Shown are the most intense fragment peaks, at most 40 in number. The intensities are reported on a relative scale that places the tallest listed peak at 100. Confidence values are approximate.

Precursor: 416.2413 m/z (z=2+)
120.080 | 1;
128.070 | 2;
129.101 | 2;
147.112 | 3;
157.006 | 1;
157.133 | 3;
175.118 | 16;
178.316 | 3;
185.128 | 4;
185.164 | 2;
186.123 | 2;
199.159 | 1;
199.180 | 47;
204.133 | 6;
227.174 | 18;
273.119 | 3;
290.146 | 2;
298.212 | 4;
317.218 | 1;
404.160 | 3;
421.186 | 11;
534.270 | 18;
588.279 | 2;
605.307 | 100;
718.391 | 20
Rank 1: LLALMDR
Estimated confidence: high, 99%
Modified residues: none
Molecular formula: C36H66N10O10S
Share of listed intensity explained: 91%
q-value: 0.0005
Precursor neutral mass: 830.468 Da
Fragment assignments:
internal LA-CO	157.133
y(1)	175.118
internal LA	185.128
a(2)	199.180
b(2)	227.174
y(2)-NH3	273.119
y(2)	290.146
b(3)	298.212
y(3)-NH3	404.160
y(3)	421.186
y(4)	534.270
y(5)-NH3	588.279
y(5)	605.307
y(6)	718.391

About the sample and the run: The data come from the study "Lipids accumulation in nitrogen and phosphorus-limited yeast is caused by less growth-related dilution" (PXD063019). The study covers Yarrowia lipolytica and Rhodotorula toruloides. Recorded for this sample: strain: IFO0880; material: cells; method: label-free data-dependent acquisition, Orbitrap Fusion Lumos. The digestion used trypsin. Dissociation method: HCD.